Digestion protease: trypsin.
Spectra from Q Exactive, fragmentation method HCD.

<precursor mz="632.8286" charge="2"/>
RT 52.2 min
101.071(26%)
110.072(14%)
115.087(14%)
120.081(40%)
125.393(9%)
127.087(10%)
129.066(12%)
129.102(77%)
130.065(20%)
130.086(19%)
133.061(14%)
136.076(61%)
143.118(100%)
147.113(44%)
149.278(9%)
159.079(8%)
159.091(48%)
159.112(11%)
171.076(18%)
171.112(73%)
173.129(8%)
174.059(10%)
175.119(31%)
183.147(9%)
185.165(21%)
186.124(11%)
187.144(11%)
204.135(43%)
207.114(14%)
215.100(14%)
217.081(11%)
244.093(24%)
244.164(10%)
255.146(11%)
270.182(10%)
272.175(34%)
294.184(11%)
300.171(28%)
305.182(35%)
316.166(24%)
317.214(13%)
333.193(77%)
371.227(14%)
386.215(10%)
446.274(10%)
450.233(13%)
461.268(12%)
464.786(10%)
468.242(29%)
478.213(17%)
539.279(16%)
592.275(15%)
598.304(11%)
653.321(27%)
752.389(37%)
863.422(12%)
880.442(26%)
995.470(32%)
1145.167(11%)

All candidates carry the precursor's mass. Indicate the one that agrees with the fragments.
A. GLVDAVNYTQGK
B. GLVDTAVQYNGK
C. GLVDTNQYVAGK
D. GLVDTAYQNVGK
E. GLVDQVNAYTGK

Answer E: GLVDQVNAYTGK.

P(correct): 99%
Fragment ions: Imm-Q = 101.071; y1-H2O = 129.102; y1-NH3 = 130.086; Imm-Y = 136.076; a2 = 143.118; y1 = 147.113; b2 = 171.112; y2-H2O = 186.124; y2 = 204.135; int. VD = 215.100; int. DQ = 244.093; b3 = 270.182; y3 = 305.182; y4-H2O = 450.233; y4 = 468.242; y5 = 539.279; y6 = 653.321; y7 = 752.389; y8-NH3 = 863.422; y8 = 880.442; y9 = 995.470